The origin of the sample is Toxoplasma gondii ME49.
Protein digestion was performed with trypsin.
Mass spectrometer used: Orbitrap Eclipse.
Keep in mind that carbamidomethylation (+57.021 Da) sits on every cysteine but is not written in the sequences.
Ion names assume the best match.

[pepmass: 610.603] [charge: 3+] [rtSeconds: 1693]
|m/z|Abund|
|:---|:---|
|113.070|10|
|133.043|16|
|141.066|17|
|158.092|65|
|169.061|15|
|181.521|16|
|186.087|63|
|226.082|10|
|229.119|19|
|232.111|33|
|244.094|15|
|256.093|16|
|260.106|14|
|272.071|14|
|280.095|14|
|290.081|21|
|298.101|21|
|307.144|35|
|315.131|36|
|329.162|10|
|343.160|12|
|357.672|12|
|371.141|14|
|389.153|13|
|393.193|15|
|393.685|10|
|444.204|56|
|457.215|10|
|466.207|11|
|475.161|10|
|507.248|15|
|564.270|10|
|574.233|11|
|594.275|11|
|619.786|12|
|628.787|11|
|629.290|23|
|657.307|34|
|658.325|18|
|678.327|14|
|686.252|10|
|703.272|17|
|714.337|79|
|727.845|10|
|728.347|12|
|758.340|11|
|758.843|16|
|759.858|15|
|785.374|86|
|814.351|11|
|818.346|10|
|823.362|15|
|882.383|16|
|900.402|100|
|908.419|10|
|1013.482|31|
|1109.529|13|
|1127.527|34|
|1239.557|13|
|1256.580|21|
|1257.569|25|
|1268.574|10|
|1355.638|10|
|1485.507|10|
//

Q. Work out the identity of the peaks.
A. y2 +CK 307.144, y3 +H 444.204, y6 +GGV 657.307, y6++ 329.162, y7 +G 714.337, y7++ 357.672, y8 +A 785.374, y8++ 393.193, y9 +D 900.402, y10 +L 1013.482, y10++ 507.248, y11 +N 1127.527, y11++ 564.270, y12 +E 1256.580, y12++ 628.787, y13 +V 1355.638, y13++ 678.327, y14++ +C 758.340, b2 +NA 186.087, b3 +E 315.131, b4 +C 475.161, b5 +V 574.233, b6 +E 703.272, y9-H2O 882.383, y11-H2O 1109.529, y12-NH3 1239.557, y12-H2O++ 619.786, y15-NH3++ 814.351, b2-NH3 169.061, b3-NH3 298.101, b6-NH3 686.252, a2 158.092, int EN-H2O 226.082, int VE 229.119, int CV-CO 232.111, int EN 244.094, int CV 260.106, int EC-H2O 272.071, int EC 290.081, int VEN 343.160, imm C(cam) 133.043, y14++ isotope 758.843

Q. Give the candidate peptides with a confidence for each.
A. NAECVENLDAGGGVHCK [0.99]

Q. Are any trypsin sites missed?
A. It has none.

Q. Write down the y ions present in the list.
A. y2, y3, y6, y7, y8, y9, y10, y11, y12, y13 and y14.

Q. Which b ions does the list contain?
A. b2, b3, b4, b5 and b6.

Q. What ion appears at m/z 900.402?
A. Ion: y9. m/z: 900.402. Corresponds to the last 9 residues (DAGGGVHCK), charge 1+.